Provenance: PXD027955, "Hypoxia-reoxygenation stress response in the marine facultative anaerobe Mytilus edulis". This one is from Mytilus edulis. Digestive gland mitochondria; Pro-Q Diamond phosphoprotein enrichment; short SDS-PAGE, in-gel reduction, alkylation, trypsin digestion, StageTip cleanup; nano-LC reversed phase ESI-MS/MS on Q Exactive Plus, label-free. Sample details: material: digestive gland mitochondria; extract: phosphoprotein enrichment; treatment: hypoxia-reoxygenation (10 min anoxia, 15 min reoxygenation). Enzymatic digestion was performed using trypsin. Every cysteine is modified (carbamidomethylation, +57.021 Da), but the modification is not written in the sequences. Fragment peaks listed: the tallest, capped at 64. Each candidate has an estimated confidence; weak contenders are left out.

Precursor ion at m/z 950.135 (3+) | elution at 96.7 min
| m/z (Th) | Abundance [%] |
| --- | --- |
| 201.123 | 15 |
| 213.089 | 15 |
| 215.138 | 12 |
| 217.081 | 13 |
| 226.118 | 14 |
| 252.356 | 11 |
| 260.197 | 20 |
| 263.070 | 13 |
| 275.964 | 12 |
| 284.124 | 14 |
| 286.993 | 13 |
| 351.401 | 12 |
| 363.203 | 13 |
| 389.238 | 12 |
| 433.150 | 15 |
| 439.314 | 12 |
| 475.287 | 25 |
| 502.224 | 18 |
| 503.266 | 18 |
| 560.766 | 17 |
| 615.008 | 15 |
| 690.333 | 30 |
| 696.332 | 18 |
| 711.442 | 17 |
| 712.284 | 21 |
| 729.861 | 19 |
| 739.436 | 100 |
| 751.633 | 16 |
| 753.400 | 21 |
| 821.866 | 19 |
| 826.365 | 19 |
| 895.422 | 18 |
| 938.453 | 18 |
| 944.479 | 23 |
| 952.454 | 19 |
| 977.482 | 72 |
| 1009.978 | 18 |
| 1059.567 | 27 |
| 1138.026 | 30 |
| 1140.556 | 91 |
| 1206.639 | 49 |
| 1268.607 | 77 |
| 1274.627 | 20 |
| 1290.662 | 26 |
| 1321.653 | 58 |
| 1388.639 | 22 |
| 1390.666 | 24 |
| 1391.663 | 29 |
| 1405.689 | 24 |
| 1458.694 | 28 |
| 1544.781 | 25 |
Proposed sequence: ATESDAHLSHVLEHDFLDEQVQSIK, high, 90%
Modifications: none
Elemental formula: C123H190N34O44
Calculated mass: 2847.3675 Da
From protein: Ferritin (MEDL_21004, A0A8S3RBE3)
Location: 174-198
Protein's organism: Mytilus edulis
Order not fixed by the main ion series: A1-H7, L8-E13, L17-Q20, Q22-S23, I24-K25
Peak labels: y2 (260.197); b3-18 (284.124); y4 (475.287); b7 (712.284); y12(2+) (729.861); b15(2+) (821.866); b16(2+) (895.422); y9 (1059.567); b20(2+) (1138.026); y10 (1206.639); y11 (1321.653); b13 (1390.666); b13 iso1 (1391.663); y12 (1458.694)